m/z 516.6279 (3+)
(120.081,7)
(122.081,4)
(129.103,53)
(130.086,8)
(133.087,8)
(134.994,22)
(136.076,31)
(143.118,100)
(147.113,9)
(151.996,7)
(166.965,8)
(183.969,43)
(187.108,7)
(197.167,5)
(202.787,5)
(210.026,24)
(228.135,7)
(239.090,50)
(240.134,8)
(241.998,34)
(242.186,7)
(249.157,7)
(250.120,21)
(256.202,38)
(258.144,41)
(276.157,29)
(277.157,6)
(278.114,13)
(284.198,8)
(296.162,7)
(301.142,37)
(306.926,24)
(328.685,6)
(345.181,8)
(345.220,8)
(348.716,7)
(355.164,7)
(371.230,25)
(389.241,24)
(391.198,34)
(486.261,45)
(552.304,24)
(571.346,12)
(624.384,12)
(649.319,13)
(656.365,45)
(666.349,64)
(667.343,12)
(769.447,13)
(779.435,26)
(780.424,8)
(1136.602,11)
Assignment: [+57.0215]-ILKEDILNYLEK
Chance of being right: 0.70
Labelled peaks: 147.113 y1; 276.157 y2; 389.241 y3; 552.304 y4; 666.349 y5; 779.435 y6; 1136.602 y9; 284.198 b2; 656.365 b5; 328.685 b5²⁺; 769.447 b6; 129.103 y1-H2O; 130.086 y1-NH3; 258.144 y2-H2O; 371.230 y3-H2O; 649.319 y5-NH3; 143.118 a1; 256.202 a2; 228.135 int(LN); 242.186 int(LK); 250.120 int(NY-CO); 277.157 int(YL); 278.114 int(NY); 391.198 int(LNY); 486.261 int(LKED); 136.076 imm. Y

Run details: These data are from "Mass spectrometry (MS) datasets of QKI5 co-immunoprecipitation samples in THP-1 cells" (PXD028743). The sample material stems from Homo sapiens. Sample details: strain: THP-1; material: nuclear lysate; treatment: anti-QKI5 immunoprecipitation. Protein digestion was performed with trypsin. Fragmentation was carried out by HCD, with Q Exactive as the instrument.